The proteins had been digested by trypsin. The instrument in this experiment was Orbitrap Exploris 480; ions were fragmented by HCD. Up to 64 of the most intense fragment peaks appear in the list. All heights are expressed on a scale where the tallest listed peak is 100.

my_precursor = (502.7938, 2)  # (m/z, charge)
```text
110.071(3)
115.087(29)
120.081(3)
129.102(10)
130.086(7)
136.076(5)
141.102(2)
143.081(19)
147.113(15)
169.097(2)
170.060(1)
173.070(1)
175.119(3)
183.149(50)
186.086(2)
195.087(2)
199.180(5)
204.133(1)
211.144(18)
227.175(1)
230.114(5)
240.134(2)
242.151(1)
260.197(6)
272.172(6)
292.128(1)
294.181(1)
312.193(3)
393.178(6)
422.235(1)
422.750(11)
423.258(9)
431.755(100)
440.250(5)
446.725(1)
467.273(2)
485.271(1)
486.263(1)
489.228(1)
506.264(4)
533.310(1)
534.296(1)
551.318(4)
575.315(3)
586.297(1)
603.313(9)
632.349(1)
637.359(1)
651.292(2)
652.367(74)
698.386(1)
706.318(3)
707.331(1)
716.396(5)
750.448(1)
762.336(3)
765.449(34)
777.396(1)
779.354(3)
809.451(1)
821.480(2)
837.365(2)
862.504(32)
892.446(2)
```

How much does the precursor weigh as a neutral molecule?
Neutral mass = 2 × (m/z − 1.00728) = 1003.573 Da.

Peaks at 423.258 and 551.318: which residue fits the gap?
Observed 128.060, residue mass 128.059, matched to glutamine (Q).

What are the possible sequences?
- AAPITQYLK	confident

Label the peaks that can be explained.
a2 at 115.087, y1-H2O at 129.102, y1-NH3 at 130.086, Imm-Y at 136.076, int. AP-CO at 141.102, b2 at 143.081, y1 at 147.113, int. AP at 169.097, int. PI-CO at 183.149, int. PI at 211.144, int. TQ at 230.114, b3 at 240.134, y2 at 260.197, int. QY at 292.128, int. PIT-H2O at 294.181, int. PIT at 312.193, int. TQY at 393.178, y7-H2O++ at 422.750, y3 at 423.258, y7++ at 431.755, int. PITQ at 440.250, y8++ at 467.273, int. ITQY at 506.264, y4-H2O at 533.310, y4-NH3 at 534.296, y4 at 551.318, int. PITQY at 603.313, y5 at 652.367, int. PITQYL at 716.396, y6 at 765.449, y7 at 862.504

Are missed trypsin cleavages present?
No, none.

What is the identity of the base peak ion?
For m/z 431.755, the assignment is y7++: the last 7 residues (PITQYLK), charge 2+.